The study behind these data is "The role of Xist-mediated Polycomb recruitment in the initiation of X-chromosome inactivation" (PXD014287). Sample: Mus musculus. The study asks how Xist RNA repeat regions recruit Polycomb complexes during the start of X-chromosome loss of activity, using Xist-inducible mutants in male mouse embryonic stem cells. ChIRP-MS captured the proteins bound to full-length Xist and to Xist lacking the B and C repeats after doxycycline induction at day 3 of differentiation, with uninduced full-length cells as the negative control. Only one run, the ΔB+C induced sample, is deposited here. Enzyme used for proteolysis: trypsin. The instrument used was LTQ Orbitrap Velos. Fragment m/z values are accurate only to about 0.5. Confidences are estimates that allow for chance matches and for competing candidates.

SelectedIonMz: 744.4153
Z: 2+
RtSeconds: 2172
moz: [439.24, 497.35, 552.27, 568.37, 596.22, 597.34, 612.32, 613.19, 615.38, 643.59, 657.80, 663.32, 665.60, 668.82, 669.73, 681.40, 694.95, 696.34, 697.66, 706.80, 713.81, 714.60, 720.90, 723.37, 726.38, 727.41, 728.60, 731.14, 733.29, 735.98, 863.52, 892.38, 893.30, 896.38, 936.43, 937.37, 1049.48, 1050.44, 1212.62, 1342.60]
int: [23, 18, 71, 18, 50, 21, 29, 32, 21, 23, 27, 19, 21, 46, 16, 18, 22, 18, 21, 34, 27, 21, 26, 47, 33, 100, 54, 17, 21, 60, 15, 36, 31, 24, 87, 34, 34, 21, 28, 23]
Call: RILNVPQDLYEK 0.90
Elemental formula: C67H110N18O20 | Monoisotopic mass: 1486.8144 Da | Share of listed intensity explained: 34% | Cleavages seen: 5 of 11 | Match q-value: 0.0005 | Protein match: Acetyl-CoA carboxylase 1 (Acaca, Q5SWU9)
Ion assignments: 439.24 -> y3 +YEK, 552.27 -> y4 +L, 892.38 -> y7 +PQD, 497.35 -> b4, 596.22 -> b5 +V, 936.43 -> b8 +PQD, 1049.48 -> b9 +L, 1212.62 -> b10 +Y, 568.37 -> a5, 597.34 -> b5 13C, 937.37 -> b8 13C, 1050.44 -> b9 13C